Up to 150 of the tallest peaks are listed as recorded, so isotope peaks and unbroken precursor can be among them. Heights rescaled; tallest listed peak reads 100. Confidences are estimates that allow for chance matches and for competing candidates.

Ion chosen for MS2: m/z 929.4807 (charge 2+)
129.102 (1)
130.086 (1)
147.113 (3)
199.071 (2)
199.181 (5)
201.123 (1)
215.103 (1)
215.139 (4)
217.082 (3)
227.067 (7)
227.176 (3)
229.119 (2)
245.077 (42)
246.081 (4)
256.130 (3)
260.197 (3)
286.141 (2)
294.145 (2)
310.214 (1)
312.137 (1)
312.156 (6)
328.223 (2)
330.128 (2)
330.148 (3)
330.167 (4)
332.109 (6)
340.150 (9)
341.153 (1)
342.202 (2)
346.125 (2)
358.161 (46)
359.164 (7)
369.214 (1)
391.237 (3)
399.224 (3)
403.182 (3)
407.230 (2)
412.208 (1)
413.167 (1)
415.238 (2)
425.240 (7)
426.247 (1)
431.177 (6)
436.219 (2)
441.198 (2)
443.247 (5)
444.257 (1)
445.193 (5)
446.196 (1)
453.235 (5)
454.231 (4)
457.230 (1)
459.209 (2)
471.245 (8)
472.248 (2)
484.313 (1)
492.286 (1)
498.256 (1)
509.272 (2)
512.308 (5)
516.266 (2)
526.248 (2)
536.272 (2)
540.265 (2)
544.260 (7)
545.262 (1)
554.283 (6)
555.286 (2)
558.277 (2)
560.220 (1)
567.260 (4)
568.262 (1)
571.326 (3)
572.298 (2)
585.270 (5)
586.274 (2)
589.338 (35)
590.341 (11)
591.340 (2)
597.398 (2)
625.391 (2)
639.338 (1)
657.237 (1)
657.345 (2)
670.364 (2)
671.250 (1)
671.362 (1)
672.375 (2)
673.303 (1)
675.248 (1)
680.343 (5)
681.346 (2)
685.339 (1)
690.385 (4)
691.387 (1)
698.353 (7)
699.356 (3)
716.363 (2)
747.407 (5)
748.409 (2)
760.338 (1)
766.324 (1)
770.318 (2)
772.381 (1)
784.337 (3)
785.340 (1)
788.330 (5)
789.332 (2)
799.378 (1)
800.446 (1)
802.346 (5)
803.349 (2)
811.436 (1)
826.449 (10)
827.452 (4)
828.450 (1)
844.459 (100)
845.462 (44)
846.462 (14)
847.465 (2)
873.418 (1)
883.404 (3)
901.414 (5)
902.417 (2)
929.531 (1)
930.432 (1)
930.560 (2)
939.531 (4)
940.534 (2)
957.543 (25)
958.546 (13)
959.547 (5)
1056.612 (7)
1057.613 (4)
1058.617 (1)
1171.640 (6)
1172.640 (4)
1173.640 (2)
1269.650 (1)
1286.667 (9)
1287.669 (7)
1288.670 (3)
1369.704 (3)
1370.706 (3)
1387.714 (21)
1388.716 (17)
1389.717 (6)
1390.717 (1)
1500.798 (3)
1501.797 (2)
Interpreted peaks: 147.11 (y1); 260.20 (y2); 391.24 (y3); 492.29 (y4); 589.34 (y5); 690.39 (y6); 747.41 (y7); 844.46 (y8); 957.54 (y9); 1056.61 (y10); 1171.64 (y11); 1286.67 (y12); 1387.71 (y13); 1500.80 (y14); 245.08 (b2); 358.16 (b3); 471.25 (b4); 572.30 (b5); 802.35 (b7); 901.41 (b8); 129.10 (y1-H2O); 130.09 (y1-NH3); 571.33 (y5-H2O); 672.38 (y6-H2O); 826.45 (y8-H2O); 939.53 (y9-H2O); 1269.65 (y12-NH3); 1369.70 (y13-H2O); 227.07 (b2-H2O); 340.15 (b3-H2O); 453.24 (b4-H2O); 554.28 (b5-H2O); 784.34 (b7-H2O); 883.40 (b8-H2O); 217.08 (a2); 330.17 (a3); 443.25 (a4); 873.42 (a8); 199.18 (int. LI-CO); 201.12 (int. DL-CO); 215.10 (int. DV); 215.14 (int. IT); 227.18 (int. LI); 229.12 (int. DL); 256.13 (int. PGT); 310.21 (int. VLP); 312.14 (int. PTM-H2O); 328.22 (int. LIT); 330.13 (int. DDV); 330.15 (int. PTM); 332.11 (int. TDD); 342.20 (int. DLI); 369.21 (int. LPGT); 425.24 (int. DVLP); 431.18 (int. TDDV); 445.19 (int. ITDD); 454.23 (int. PGTPT); 585.27 (int. PGTPTM); 246.08 (b2 iso1); 341.15 (b3-H2O iso1); 359.16 (b3 iso1); 426.25 (int. DVLP iso1); 446.20 (int. ITDD iso1); 472.25 (b4 iso1); 555.29 (b5-H2O iso1); 586.27 (int. PGTPTM iso1); 590.34 (y5 iso1); 591.34 (y5 iso2); 691.39 (y6 iso1); 748.41 (y7 iso1); 785.34 (b7-H2O iso1); 803.35 (b7 iso1); 827.45 (y8-H2O iso1); 828.45 (y8-H2O iso2); 845.46 (y8 iso1); 846.46 (y8 iso2); 847.47 (y8 iso3); 902.42 (b8 iso1); 940.53 (y9-H2O iso1); 958.55 (y9 iso1); 959.55 (y9 iso2); 1057.61 (y10 iso1); 1058.62 (y10 iso2); 1172.64 (y11 iso1); 1173.64 (y11 iso2); 1287.67 (y12 iso1); 1288.67 (y12 iso2); 1370.71 (y13-H2O iso1); 1388.72 (y13 iso1); 1389.72 (y13 iso2); 1390.72 (y13 iso3); 1501.80 (y14 iso1)
Interpretation: EDLITDDVLPGTPTMLK
Reliability: very high
Could also be: none found
Elemental formula: C81H136N18O29S; Intensity explained: 84%; Bonds covered: 15 of 16; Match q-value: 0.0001; Source protein: Phosphoserine aminotransferase (serC, A0A857DEW4); Species: Dehalobacter restrictus; Precursor neutral mass: 1856.947 Da

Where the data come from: Sampled organism(s): Dehalobacter restrictus. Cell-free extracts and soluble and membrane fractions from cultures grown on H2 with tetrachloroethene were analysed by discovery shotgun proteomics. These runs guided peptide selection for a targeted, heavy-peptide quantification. Protease: trypsin. Spectra were acquired by HCD fragmentation; the instrument was Orbitrap Exploris 480.